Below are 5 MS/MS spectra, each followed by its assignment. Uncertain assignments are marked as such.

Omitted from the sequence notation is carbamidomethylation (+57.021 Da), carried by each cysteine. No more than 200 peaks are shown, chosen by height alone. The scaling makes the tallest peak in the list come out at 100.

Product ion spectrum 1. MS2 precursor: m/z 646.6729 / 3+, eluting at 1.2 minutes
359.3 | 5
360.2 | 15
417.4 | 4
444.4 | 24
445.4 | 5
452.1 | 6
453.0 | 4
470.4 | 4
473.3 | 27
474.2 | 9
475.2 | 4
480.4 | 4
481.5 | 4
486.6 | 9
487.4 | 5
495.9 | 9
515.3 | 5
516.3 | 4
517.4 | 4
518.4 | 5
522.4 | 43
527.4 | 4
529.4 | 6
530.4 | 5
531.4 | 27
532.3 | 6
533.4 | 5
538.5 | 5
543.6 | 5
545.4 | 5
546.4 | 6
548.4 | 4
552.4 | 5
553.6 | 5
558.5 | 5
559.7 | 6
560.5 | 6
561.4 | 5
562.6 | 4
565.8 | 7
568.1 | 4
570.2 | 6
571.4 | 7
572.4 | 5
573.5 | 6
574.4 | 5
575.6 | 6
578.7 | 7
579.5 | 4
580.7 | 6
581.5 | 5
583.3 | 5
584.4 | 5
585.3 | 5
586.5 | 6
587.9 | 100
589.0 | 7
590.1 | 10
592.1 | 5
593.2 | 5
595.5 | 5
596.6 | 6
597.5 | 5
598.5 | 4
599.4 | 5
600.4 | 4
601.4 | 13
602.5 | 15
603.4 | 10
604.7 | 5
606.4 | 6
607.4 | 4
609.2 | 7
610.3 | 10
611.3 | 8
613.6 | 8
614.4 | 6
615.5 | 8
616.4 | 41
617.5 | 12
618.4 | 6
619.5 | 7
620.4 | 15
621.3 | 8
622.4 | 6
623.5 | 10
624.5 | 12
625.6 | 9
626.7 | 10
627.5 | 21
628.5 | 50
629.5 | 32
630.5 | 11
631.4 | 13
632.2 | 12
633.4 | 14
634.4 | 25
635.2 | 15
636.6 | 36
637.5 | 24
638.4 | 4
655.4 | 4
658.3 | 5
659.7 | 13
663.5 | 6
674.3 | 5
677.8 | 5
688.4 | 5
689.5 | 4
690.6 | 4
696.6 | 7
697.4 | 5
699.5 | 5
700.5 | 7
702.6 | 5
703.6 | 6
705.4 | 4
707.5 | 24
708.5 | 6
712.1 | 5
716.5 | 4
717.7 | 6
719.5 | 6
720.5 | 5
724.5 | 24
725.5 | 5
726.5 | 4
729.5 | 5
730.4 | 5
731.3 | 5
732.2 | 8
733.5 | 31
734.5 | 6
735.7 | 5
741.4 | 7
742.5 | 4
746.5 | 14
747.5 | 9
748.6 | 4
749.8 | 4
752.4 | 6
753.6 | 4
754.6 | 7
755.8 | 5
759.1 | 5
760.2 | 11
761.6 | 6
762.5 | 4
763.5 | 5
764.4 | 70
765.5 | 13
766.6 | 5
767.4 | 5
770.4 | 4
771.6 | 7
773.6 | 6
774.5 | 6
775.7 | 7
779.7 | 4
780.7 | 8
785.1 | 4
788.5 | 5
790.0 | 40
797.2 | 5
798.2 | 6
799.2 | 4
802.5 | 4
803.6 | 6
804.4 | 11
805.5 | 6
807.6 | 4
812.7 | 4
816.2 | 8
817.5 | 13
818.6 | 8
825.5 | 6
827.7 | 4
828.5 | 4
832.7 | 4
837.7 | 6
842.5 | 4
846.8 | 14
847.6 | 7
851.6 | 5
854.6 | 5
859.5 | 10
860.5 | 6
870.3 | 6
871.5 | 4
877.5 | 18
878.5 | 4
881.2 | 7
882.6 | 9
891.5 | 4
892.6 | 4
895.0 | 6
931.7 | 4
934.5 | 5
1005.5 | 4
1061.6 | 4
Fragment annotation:
ion	m/z
y(3)	360.2
y(4)	473.3
y(5)	620.4
y(6)	707.5
y(7)	764.4
y(8)	877.5
b(11)^2	495.9
b(12)	1061.6
b(12)^2	531.4
b(13)^2	587.9
b(14)^2	616.4
b(16)^2	733.5
b(17)^2	790.0
b(19)^2	882.6
y(8)-18	859.5
b(12)-18^2	522.4
b(16)-18^2	724.5
y(4) M+1	474.2
y(5) M+1	621.3
y(6) M+1	708.5
y(7) M+1	765.5
y(8) M+1	878.5
Match: HVGVAPAEAASALGSFINAR (prob. 0.99)
Order taken from the database: H1-S11, N18-A19

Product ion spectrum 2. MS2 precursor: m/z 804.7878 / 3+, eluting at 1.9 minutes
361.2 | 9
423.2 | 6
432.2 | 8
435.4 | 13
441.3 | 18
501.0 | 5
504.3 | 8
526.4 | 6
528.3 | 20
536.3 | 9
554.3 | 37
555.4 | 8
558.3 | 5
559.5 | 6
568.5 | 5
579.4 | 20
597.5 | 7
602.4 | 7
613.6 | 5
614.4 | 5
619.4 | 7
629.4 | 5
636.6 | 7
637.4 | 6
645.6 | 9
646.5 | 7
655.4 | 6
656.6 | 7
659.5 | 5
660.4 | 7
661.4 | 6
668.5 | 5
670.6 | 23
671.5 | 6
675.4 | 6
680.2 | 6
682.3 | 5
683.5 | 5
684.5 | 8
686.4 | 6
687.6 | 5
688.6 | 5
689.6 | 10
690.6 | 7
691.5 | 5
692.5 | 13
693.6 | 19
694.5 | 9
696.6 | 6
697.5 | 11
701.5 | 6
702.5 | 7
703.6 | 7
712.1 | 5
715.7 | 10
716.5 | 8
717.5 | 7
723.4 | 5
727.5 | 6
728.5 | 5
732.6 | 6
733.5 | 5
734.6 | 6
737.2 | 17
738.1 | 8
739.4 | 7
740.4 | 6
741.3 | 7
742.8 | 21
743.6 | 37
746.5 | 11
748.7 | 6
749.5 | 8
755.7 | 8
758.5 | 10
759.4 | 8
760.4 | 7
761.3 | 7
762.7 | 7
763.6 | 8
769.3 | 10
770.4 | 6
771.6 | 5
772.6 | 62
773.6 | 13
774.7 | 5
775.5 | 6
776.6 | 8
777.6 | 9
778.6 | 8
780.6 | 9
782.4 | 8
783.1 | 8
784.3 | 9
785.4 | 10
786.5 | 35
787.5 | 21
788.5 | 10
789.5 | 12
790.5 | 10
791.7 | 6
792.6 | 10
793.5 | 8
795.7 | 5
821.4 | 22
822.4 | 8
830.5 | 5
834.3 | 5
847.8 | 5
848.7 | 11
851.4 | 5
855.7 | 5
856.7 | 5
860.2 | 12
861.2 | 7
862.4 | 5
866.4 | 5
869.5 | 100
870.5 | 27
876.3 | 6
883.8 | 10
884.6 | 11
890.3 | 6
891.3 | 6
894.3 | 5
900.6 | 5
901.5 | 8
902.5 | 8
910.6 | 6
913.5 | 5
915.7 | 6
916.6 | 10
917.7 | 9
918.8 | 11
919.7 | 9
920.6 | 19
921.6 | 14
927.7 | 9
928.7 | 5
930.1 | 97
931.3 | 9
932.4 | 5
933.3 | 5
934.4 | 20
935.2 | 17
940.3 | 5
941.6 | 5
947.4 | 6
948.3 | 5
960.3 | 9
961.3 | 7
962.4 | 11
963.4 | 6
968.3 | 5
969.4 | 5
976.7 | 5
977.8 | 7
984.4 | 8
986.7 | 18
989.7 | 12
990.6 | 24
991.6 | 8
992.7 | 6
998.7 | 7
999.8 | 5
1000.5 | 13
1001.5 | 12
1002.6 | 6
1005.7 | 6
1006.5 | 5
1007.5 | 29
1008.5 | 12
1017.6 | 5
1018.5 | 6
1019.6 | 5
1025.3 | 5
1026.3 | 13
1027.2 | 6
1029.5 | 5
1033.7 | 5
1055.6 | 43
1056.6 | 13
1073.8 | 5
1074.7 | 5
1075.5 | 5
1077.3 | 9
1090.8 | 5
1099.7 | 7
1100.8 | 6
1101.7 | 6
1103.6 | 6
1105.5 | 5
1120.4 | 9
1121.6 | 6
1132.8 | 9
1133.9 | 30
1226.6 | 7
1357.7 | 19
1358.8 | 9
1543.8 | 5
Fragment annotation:
ion	m/z
y(5)	559.5
y(8)	869.5
y(8)^2	435.4
y(9)	1055.6
y(9)^2	528.3
y(13)^2	692.5
y(17)^2	930.1
y(18)^2	986.7
b(4)	441.3
b(5)	554.3
b(8)	915.7
b(9)	1029.5
b(11)^2	579.4
b(13)	1357.7
b(14)	1543.8
b(17)^2	927.7
b(18)^2	984.4
b(20)^2	1077.3
b(21)^2	1133.9
b(13)-18^2	670.6
b(14)-18^2	763.6
b(17)-18^2	918.8
y(7) or b(14)^2	772.6
b(5) M+1	555.4
y(8) M+1	870.5
y(9) M+1	1056.6
b(13) M+1	1358.8
Match: ITLIIPTYNAGSLWPNVLDAIK (prob. 0.60); ITLIIPTYNAGSIWPNVLDAIK (prob. 0.30)
Leucine and isoleucine cannot be told apart here.

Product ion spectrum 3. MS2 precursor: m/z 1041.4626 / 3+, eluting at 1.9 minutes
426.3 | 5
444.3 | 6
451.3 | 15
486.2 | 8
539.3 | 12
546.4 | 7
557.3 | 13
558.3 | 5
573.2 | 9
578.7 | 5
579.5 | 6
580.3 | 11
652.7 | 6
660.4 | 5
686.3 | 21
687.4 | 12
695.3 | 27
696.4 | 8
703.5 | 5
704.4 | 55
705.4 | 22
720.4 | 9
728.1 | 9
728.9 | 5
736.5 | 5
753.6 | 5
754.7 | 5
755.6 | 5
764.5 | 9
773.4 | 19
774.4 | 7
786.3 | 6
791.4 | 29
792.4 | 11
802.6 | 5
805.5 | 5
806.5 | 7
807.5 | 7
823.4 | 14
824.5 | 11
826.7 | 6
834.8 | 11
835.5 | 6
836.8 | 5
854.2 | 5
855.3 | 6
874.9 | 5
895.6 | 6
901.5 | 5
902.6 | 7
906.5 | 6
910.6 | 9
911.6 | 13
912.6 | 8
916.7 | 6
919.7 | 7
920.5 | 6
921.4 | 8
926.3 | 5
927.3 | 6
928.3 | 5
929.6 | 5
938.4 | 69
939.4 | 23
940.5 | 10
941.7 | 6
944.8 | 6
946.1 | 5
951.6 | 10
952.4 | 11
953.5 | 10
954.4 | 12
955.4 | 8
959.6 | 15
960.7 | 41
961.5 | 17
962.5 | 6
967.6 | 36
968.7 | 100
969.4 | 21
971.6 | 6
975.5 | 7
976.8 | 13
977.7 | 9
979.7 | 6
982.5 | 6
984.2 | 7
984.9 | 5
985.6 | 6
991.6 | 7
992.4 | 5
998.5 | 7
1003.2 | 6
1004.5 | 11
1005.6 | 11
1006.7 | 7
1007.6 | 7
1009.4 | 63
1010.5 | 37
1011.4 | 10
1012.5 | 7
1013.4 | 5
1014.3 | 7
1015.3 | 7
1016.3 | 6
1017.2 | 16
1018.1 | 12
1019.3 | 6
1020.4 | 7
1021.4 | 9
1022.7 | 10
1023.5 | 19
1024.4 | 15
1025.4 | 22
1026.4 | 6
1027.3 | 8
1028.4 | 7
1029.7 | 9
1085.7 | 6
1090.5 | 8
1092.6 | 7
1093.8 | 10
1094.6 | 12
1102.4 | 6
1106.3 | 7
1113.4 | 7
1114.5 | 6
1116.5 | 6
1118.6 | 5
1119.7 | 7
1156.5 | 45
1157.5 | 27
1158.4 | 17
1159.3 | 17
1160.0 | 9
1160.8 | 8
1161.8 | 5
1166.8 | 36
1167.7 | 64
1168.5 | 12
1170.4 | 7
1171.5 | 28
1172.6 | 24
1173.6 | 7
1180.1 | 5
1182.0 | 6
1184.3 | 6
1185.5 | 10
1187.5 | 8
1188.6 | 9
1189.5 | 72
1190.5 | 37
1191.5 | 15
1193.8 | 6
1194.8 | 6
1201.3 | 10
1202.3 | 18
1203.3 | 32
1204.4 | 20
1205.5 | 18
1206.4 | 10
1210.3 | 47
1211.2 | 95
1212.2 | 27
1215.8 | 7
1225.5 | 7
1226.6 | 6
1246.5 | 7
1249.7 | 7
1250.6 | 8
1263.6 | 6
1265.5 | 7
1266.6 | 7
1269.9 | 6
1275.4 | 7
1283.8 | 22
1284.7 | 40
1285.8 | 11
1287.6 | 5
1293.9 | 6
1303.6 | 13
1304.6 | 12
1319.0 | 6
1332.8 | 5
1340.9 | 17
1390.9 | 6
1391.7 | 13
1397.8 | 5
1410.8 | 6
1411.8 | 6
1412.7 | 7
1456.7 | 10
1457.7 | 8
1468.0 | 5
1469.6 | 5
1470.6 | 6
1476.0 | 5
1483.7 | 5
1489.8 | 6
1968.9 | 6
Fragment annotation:
ion	m/z
y(3)	451.3
y(4)	580.3
y(7)	952.4
y(8)	1023.5
y(9)	1170.4
y(16)^2	967.6
y(17)^2	1017.2
y(20)^2	1166.8
y(21)^2	1210.3
y(22)^2	1283.8
b(5)	444.3
b(6)	557.3
b(7)	704.4
b(8)	791.4
b(10)	975.5
b(11)	1090.5
b(12)	1189.5
b(15)	1456.7
b(6)-18	539.3
b(7)-18	686.3
b(8)-18	773.4
b(12)-18	1171.5
b(6) M+1	558.3
b(7)-18 M+1	687.4
b(7) M+1	705.4
b(8)-18 M+1	774.4
b(8) M+1	792.4
y(8) M+1	1024.4
b(12)-18 M+1	1172.6
b(12) M+1	1190.5
b(15) M+1	1457.7
Match: GGDITLFSPSDVPGLYDAFFADQEEFER (prob. 0.90)
Order taken from the database: G1-T5, P9-S10, P13-L15, Y16-F19, D22-E24, F26-R28

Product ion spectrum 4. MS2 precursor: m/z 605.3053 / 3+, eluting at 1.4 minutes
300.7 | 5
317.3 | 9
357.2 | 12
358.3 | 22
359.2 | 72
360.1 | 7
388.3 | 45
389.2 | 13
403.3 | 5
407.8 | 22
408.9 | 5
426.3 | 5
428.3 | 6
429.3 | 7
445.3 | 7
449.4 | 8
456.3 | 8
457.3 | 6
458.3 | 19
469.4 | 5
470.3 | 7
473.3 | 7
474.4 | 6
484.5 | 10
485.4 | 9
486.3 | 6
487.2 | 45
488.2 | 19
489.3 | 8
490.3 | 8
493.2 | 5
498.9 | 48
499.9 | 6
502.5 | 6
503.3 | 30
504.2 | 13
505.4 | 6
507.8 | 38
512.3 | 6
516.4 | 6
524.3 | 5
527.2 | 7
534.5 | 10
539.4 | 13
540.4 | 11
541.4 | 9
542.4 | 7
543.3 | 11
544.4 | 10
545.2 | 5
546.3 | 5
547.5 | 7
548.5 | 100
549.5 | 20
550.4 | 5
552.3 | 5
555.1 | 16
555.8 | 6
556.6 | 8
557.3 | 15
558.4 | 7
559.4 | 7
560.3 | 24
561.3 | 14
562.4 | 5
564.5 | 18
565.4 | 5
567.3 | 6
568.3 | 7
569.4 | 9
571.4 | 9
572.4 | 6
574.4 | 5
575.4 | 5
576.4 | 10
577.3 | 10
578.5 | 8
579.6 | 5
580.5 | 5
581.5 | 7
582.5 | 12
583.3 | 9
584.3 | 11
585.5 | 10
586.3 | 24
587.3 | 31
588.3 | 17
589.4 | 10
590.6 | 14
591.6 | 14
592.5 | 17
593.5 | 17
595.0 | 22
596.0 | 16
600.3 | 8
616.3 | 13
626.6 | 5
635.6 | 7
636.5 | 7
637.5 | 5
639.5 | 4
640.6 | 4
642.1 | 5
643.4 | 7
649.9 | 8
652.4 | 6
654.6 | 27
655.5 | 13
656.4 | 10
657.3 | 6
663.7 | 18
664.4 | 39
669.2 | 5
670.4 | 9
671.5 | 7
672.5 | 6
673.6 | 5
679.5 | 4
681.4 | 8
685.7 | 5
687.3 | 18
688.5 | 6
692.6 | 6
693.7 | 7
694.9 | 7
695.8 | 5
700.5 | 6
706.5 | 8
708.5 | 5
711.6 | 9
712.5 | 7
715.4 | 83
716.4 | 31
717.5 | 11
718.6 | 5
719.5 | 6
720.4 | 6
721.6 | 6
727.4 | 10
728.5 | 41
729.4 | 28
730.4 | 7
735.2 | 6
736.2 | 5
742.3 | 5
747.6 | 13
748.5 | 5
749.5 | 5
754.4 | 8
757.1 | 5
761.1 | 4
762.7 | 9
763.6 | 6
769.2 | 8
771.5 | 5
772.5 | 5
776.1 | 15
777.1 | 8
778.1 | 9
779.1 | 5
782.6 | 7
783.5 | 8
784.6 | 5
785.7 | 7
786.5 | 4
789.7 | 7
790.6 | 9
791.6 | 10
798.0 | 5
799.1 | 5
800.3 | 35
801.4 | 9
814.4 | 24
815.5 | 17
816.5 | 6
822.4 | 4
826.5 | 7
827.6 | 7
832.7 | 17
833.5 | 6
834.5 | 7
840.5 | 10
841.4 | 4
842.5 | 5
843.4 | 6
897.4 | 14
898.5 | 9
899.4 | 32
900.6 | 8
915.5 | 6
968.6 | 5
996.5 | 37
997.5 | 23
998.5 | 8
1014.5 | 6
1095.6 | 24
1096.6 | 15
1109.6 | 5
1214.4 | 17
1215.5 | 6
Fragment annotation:
ion	m/z
y(3)	359.2
y(4)	487.2
y(5)	600.3
y(8)	915.5
y(8)^2	458.3
y(10)^2	564.5
b(4)	357.2
b(6)	616.3
b(7)	687.3
b(9)	899.4
b(11)^2	543.3
b(14)^2	728.5
b(10)-18^2 or y(9)-18^2	498.9
y(9)^2 or b(10)^2	507.8
y(7) or b(8)	800.3
y(3) M+1	360.1
b(7) M+1	688.5
b(9) M+1	900.6
Match: GADLMQALVDAELQPSR (prob. 0.99)
Order taken from the database: G1-L4, M5-Q6, L8-V9, D10-A11, P15-R17

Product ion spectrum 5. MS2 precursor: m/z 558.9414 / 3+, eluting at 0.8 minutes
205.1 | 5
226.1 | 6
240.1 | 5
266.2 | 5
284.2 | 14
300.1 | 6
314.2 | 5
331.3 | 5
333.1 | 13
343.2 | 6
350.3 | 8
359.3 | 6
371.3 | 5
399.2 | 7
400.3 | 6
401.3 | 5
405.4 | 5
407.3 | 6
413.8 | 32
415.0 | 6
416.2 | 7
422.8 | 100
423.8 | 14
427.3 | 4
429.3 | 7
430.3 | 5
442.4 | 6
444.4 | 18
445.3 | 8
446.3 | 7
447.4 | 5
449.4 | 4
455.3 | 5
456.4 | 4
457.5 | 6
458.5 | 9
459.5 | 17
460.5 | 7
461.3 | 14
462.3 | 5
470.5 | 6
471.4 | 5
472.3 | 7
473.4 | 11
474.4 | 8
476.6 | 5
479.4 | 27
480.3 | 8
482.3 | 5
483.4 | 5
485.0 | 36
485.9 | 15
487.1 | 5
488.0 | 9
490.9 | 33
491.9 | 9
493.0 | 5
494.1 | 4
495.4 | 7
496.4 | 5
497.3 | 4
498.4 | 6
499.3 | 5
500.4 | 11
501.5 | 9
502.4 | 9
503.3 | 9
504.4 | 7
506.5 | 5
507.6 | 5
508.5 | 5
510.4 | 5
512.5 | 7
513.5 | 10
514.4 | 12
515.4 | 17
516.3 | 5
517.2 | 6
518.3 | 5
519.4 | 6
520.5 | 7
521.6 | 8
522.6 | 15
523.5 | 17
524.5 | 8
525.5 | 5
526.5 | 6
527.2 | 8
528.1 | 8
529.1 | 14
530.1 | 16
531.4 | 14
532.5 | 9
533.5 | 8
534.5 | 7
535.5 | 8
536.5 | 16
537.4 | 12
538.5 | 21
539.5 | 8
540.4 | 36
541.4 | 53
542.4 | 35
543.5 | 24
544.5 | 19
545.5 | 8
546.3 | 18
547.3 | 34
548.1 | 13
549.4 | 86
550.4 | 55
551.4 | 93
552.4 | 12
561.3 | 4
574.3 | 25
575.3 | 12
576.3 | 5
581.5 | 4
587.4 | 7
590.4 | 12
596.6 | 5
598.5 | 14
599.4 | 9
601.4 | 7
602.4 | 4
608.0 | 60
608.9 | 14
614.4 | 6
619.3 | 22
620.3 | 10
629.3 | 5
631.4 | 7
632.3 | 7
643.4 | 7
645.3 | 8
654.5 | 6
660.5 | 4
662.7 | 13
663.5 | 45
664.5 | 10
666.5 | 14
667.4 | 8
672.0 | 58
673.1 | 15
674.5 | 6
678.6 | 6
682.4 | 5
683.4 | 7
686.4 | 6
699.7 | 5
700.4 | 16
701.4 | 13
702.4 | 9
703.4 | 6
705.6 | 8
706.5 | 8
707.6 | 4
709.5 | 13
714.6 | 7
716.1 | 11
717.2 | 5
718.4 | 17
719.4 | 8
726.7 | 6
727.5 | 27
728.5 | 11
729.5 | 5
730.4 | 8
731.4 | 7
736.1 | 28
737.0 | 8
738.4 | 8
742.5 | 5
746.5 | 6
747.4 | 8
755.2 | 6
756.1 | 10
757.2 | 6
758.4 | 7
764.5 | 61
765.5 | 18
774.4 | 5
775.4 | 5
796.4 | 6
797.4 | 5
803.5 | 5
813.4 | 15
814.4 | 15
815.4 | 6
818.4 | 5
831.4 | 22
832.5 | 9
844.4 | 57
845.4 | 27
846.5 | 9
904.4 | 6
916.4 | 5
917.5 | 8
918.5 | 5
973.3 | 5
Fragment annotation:
ion	m/z
y(2)	284.2
y(3)	399.2
y(5)	619.3
y(6)	747.4
y(7)	844.4
y(7)^2	422.8
y(8)^2	479.4
y(10)^2	551.4
y(11)^2	608.0
y(12)^2	672.0
y(13)^2	736.1
y(13)^3	490.9
y(14)^2	764.5
b(2)	205.1
b(3)	333.1
b(4)	461.3
b(5)	574.3
b(6)	631.4
b(7)	718.4
b(8)	831.4
b(4) M+1	462.3
b(5) M+1	575.3
y(5) M+1	620.3
b(7) M+1	719.4
b(8) M+1	832.5
y(7) M+1	845.4
Match: FGQQLGSLPQGYDHK (prob. 0.99)
Order taken from the database: G11-Y12, H14-K15

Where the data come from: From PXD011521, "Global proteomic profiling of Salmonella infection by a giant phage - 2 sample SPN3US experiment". The protease used was trypsin. Tandem mass spectra were obtained on LTQ Orbitrap Velos. Fragment tolerance: 0.5 m/z.